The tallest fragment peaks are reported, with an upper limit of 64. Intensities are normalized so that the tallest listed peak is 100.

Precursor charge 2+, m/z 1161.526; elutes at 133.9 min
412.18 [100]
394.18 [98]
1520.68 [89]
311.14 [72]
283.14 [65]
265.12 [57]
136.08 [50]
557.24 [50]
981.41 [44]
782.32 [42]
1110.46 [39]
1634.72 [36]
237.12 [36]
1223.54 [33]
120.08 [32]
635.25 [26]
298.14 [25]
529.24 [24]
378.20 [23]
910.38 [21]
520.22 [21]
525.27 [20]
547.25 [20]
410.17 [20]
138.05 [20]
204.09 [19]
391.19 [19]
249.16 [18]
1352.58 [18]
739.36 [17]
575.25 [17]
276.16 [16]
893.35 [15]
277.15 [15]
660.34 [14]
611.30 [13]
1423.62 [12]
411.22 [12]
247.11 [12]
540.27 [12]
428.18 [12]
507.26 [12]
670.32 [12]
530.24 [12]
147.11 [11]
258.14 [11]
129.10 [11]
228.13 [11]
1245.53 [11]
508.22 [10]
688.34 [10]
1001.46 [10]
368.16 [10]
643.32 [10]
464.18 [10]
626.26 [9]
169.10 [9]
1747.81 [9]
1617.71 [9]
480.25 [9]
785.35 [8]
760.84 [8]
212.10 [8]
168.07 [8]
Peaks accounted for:
147.11 y1 +K
276.16 y2 +E
520.22 y4 +ED
635.25 y5 +D
782.32 y6 +F
910.38 y7 +Q
981.41 y8 +A
1110.46 y9 +E
1223.54 y10 +I
1352.58 y11 +E
1423.62 y12 +A
1520.68 y13 +P
760.84 y13²⁺
1634.72 y14 +N
1747.81 y15 +I
311.14 b2 +FY
412.18 b3 +T
575.25 b4 +Y
688.34 b5 +I
129.10 y1-H2O
258.14 y2-H2O
893.35 y7-NH3
394.18 b3-H2O
557.24 b4-H2O
670.32 b5-H2O
785.35 b6-NH3
283.14 a2
547.25 a4
660.34 a5
169.10 int(PA)
212.10 int(NP)
228.13 int(IN)
237.12 int(YT-CO)
247.11 int(YT-H2O)
249.16 int(YI-CO)
265.12 int(YT)
277.15 int(YI)
298.14 int(PAE)
378.20 int(TYI)
410.17 int(YTY-H2O)
411.22 int(PAEI)
428.18 int(YTY)
540.27 int(PAEIE)
611.30 int(PAEIEA)
120.08 imm. F
136.08 imm. Y
Sequence: FYTYINPAEIEAQFDEDEK
Chance of being right: 99%
PTMs: none
Formula: C106H148N22O37
Matched intensity: 85%
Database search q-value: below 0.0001
Measured neutral mass: 2321.037 Da
Order taken from the database: F1-Y2, E16-D17

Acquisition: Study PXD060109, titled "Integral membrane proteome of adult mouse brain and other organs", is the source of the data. The origin of the sample is Mus musculus. Experimental condition: genotype: wild type; material: intestine; extract: integral membrane fraction (carbonate-extracted); time: adult. Cleavage enzyme: trypsin.